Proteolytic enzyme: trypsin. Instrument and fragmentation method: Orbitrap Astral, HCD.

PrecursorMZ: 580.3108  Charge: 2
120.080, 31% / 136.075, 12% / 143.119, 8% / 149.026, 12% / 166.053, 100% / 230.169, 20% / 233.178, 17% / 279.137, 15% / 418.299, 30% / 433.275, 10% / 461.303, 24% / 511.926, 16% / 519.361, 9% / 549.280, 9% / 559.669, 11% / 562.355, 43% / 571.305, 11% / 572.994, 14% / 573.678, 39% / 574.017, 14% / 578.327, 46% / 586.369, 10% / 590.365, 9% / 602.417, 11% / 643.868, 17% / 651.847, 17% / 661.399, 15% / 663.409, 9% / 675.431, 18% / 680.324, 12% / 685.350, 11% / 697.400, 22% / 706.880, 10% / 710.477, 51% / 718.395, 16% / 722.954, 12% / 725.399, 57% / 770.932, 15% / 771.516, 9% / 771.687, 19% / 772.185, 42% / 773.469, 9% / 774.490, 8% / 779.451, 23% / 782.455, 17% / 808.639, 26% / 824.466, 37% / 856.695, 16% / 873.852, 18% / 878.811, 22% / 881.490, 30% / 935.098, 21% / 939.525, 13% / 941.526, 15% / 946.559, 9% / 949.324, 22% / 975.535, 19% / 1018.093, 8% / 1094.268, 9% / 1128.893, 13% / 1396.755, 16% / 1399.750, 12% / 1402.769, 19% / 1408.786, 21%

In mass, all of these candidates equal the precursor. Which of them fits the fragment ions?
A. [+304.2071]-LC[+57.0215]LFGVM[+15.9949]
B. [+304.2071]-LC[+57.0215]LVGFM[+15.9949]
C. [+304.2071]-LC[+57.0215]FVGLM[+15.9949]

[+304.2071]-LC[+57.0215]FVGLM[+15.9949], choice C. Matched fragment ions of the b and y series: 3 for A, 3 for B and 7 for C.

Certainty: near certain
Peak labels:
120.080  imm. F
166.053  y1
279.137  y2
418.299  b1
571.305  precursor-H2O^2
578.327  b2
697.400  a3
725.399  b3
824.466  b4
881.490  b5